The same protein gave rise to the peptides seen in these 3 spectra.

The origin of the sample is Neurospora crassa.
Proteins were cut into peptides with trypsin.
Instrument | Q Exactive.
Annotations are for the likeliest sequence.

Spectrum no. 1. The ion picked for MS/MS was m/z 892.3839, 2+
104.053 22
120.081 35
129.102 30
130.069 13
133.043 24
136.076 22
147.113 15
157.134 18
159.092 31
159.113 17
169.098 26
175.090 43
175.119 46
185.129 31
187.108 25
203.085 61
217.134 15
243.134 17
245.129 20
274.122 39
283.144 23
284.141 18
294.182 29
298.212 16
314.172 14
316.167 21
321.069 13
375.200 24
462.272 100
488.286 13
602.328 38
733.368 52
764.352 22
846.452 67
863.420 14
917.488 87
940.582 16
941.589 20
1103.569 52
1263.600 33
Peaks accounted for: 175.119 [y1 +R] | 375.200 [y3 +AE] | 488.286 [y4 +L] | 602.328 [y5 +N] | 733.368 [y6 +M] | 846.452 [y7 +L] | 917.488 [y8 +A] | 1103.569 [y9 +W] | 1263.600 [y10 +C[+57.0215]] | 203.085 [b2 +MA] | 274.122 [b3 +A] | 175.090 [a2] | 157.134 [AL-CO internal] | 185.129 [AL internal] | 314.172 [LAE internal] | 316.167 [ALM internal] | 321.069 [C[+57.0215]C[+57.0215] internal] | 104.053 [imm M] | 133.043 [imm C(cam)] | 159.092 [imm W]
Rank 1: MAASC[+57.0215]C[+57.0215]WALMNLAER (90%)

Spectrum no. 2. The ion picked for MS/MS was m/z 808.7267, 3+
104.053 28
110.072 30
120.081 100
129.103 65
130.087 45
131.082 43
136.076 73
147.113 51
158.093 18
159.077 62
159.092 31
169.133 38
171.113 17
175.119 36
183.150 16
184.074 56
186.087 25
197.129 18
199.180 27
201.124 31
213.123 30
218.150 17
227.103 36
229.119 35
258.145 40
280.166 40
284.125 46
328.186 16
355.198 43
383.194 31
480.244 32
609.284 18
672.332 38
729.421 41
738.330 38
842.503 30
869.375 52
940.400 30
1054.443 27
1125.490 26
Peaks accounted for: 147.113 [y1 +K] | 218.150 [y2 +A] | 480.244 [y4 +DF] | 609.284 [y5 +E] | 738.330 [y6 +E] | 869.375 [y7 +M] | 940.400 [y8 +A] | 1054.443 [y9 +N] | 1125.490 [y10 +A] | 159.077 [b2 +SA] | 258.145 [b3 +V] | 355.198 [b4 +P] | 129.103 [y1-H2O] | 130.087 [y1-NH3] | 201.124 [y2-NH3] | 131.082 [a2] | 158.093 [AN-CO internal] | 169.133 [VP-CO internal] | 171.113 [AV internal] | 186.087 [AN internal] | 197.129 [VP internal] | 227.103 [PE internal] | 284.125 [PEG internal] | 383.194 [VPEG internal] | 104.053 [imm M] | 120.081 [imm F]
Rank 1: SAVPEGVFAAISGLANAMEEDFAK (99%)

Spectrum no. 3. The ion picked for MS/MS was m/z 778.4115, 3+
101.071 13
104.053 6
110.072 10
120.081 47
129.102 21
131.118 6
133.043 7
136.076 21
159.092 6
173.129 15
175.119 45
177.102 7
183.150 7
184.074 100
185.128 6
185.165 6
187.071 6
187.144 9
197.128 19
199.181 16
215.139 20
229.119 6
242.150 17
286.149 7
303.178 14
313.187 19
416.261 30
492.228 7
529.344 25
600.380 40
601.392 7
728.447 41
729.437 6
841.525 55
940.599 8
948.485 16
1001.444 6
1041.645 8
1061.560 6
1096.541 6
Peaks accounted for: 175.119 [y1 +R] | 303.178 [y2 +Q] | 416.261 [y3 +I] | 529.344 [y4 +I] | 600.380 [y5 +A] | 728.447 [y6 +Q] | 841.525 [y7 +L] | 940.599 [y8 +V] | 1041.645 [y9 +T] | 215.139 [b2 +IT] | 286.149 [y2-NH3] | 197.128 [b2-H2O] | 187.144 [a2] | 185.128 [AI internal] | 242.150 [LQ internal] | 313.187 [LQA internal] | 101.071 [imm Q] | 104.053 [imm M] | 133.043 [imm C(cam)]
Rank 1: ITLEDMQTSLC[+57.0215]TVLQAIIQR (99%)

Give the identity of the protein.
Importin-95 (NCU02011, Q7SFM1).

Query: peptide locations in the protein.
MAASCCWALMNLAER (471-485), ITLEDMQTSLCTVLQAIIQR (572-591), SAVPEGVFAAISGLANAMEEDFAK (618-641).

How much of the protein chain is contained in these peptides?
59 of 876 residues, which is 7%.